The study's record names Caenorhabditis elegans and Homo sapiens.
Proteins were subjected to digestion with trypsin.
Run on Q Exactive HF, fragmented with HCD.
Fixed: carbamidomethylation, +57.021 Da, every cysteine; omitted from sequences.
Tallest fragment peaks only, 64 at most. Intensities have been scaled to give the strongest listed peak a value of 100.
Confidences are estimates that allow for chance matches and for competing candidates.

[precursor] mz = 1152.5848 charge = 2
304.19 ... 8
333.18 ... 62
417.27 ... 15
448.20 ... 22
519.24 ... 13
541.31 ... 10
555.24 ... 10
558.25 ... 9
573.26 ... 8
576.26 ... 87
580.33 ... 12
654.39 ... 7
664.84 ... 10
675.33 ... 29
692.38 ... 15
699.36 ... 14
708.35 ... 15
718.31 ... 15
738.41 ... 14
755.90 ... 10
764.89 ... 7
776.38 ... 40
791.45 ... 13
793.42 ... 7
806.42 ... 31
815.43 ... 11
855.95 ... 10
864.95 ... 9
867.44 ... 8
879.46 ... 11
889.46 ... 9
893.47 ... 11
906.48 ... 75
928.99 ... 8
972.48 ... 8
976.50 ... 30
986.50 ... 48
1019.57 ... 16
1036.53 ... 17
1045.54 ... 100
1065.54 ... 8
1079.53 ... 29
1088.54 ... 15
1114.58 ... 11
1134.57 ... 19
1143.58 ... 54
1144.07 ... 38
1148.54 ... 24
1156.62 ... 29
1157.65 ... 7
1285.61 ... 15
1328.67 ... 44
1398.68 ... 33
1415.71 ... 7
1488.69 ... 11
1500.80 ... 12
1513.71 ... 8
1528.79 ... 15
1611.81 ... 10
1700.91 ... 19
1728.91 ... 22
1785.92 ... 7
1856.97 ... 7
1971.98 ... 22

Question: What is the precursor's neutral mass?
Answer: 2303.155 Da, from (m/z − 1.00728) × 2.

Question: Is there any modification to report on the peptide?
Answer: None to report.

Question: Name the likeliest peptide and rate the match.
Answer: VDLGRLHDLHGDSITVGADGEK (firm)

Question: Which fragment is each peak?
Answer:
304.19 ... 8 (?)
333.18 ... 62 (y3)
417.27 ... 15 (?)
448.20 ... 22 (y4)
519.24 ... 13 (y5)
541.31 ... 10 (b5)
555.24 ... 10 (?)
558.25 ... 9 (y6-H2O)
573.26 ... 8 (?)
576.26 ... 87 (y6)
580.33 ... 12 (?)
654.39 ... 7 (b6)
664.84 ... 10 (b12²⁺)
675.33 ... 29 (y7)
692.38 ... 15 (?)
699.36 ... 14 (b13-H2O²⁺)
708.35 ... 15 (b13²⁺)
718.31 ... 15 (?)
738.41 ... 14 (?)
755.90 ... 10 (b14-H2O²⁺)
764.89 ... 7 (b14²⁺)
776.38 ... 40 (y8)
791.45 ... 13 (b7)
793.42 ... 7 (?)
806.42 ... 31 (b15-H2O²⁺)
815.43 ... 11 (b15²⁺)
855.95 ... 10 (b16-H2O²⁺)
864.95 ... 9 (b16²⁺)
867.44 ... 8 (?)
879.46 ... 11 (?)
889.46 ... 9 (y9)
893.47 ... 11 (b17²⁺)
906.48 ... 75 (b8)
928.99 ... 8 (b18²⁺)
972.48 ... 8 (?)
976.50 ... 30 (y10)
986.50 ... 48 (b19²⁺)
1019.57 ... 16 (b9)
1036.53 ... 17 (y20-H2O²⁺)
1045.54 ... 100 (y20²⁺)
1065.54 ... 8 (?)
1079.53 ... 29 (b21²⁺)
1088.54 ... 15 (?)
1114.58 ... 11 (?)
1134.57 ... 19 (?)
1143.58 ... 54 (precursor-H2O²⁺)
1144.07 ... 38 (precursor-NH3²⁺)
1148.54 ... 24 (y12)
1156.62 ... 29 (b10)
1157.65 ... 7 (?)
1285.61 ... 15 (y13)
1328.67 ... 44 (b12)
1398.68 ... 33 (y14)
1415.71 ... 7 (b13)
1488.69 ... 11 (?)
1500.80 ... 12 (a14)
1513.71 ... 8 (y15)
1528.79 ... 15 (b14)
1611.81 ... 10 (b15-H2O)
1700.91 ... 19 (a16)
1728.91 ... 22 (b16)
1785.92 ... 7 (b17)
1856.97 ... 7 (b18)
1971.98 ... 22 (b19)

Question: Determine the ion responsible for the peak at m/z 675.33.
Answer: m/z 675.33 is assigned as y7, that is, the last 7 residues (VGADGEK), charge 1+.

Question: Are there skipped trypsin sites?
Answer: missed=1; after R5.

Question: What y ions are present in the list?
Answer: y3, y4, y5, y6, y7, y8, y9, y10, y12, y13, y14, y15 and y20.

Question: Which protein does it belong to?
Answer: Small ribosomal subunit protein eS1 (rps-3A, P48154, Caenorhabditis elegans), residues 221 to 242.